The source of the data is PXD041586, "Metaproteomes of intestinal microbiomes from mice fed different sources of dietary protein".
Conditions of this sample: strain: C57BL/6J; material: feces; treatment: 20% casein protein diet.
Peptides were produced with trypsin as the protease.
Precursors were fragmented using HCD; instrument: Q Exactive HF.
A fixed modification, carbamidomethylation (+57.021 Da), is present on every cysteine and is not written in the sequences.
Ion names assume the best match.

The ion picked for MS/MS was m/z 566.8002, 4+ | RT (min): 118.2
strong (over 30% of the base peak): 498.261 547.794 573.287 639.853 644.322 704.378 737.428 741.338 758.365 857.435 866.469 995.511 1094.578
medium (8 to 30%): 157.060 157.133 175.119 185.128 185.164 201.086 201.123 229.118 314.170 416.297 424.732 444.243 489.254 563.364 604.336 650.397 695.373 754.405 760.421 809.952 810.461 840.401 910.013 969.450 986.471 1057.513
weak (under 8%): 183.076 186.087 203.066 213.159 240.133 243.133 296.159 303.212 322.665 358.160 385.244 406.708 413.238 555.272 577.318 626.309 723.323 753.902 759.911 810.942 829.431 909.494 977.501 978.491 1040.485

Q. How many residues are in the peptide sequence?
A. Residues: 20.

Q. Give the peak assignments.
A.
mz,ion
175.119,y1+
303.212,y2+
416.297,y3+
563.364,y4+
650.397,y5+
737.428,y6+
866.469,y7+
995.511,y8+
498.261,y8++
1094.578,y9+
547.794,y9++
604.336,y10++
639.853,y11++
704.378,y12++
753.902,y13++
444.243,b4+
573.287,b5+
644.322,b6+
322.665,b6++
758.365,b7+
857.435,b8+
986.471,b9+
1057.513,b10+
424.732,y7-H2O++
977.501,y8-H2O+
978.491,y8-NH3+
489.254,y8-H2O++
695.373,y12-H2O++
555.272,b5-H2O+
626.309,b6-H2O+
741.338,b7-NH3+
840.401,b8-NH3+
969.450,b9-NH3+
1040.485,b10-NH3+
157.133,AL-CO internal
183.076,EA-H2O internal
185.128,AL internal
185.164,LV-CO internal
186.087,AN internal
201.086,EA internal
201.123,DL-CO internal
203.066,SD internal
213.159,LV internal
229.118,DL internal
243.133,LE internal
296.159,LEA-H2O internal
314.170,LEA internal
358.160,DLE internal
413.238,VEAL internal
754.405,y13++ isotope

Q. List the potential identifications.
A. KSDLEANVEALVEESSFLKR - 99%

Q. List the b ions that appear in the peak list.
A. b4, b5, b6, b7, b8, b9 and b10.

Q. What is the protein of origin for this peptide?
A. Keratin, type II cuticular Hb5 (Krt85, Q9Z2T6, Mus musculus), residues 239 to 258.

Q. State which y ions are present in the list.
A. y1, y2, y3, y4, y5, y6, y7, y8, y9, y10, y11, y12 and y13.

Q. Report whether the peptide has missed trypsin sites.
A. After K1 and K19; 2 in total.